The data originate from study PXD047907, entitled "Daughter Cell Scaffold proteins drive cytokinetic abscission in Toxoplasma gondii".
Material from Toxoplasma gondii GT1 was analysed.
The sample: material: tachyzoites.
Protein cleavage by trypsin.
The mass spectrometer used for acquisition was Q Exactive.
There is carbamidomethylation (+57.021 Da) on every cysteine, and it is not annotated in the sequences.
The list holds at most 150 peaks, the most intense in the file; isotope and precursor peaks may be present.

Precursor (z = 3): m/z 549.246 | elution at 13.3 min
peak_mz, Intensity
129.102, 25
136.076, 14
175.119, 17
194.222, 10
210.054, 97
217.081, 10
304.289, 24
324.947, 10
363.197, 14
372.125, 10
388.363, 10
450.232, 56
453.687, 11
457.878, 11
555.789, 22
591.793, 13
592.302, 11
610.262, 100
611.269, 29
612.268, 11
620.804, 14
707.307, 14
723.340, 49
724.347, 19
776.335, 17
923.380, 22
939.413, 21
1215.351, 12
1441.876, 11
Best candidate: APHESGQSELCSSTR, probability 90%
Elemental formula: C64H104N22O27S; Monoisotopic mass: 1644.7162 Da; Share of listed intensity explained: 57%; Protein: Glucose-6-phosphate isomerase (TGGT1_283780, S7W2U8); Measured neutral mass: 1644.716 Da
Peak identities: 175.12 is y1+; 363.20 is y3+; 450.23 is y4+; 610.26 is y5+; 723.34 is y6+; 939.41 is y8+; 707.31 is b7+; 923.38 is b9+; 776.34 is b8-H2O+; 453.69 is b9-NH3++; 217.08 is int. ES; 611.27 is y5+ isotope; 612.27 is y5+ 2nd isotope; 724.35 is y6+ isotope